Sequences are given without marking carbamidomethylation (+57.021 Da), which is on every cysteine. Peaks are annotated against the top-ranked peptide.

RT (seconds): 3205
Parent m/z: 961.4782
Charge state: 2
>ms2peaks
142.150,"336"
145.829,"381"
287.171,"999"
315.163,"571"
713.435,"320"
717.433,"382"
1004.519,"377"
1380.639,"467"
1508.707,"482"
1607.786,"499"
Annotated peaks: a4 = 287.17 | b4 = 315.16 | y10 = 1004.52 | y13 = 1380.64 | y14 = 1508.71 | y15 = 1607.79
Ranked matches:
#1 GTGVVQFDNAETAETAIAK 0.60
Neutral mass: 1920.942 Da

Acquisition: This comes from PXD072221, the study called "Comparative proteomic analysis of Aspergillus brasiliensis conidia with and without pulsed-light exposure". Sample origin: Aspergillus brasiliensis CBS 101740. Proteins were cut into peptides with trypsin. Instrument: Q Exactive HF.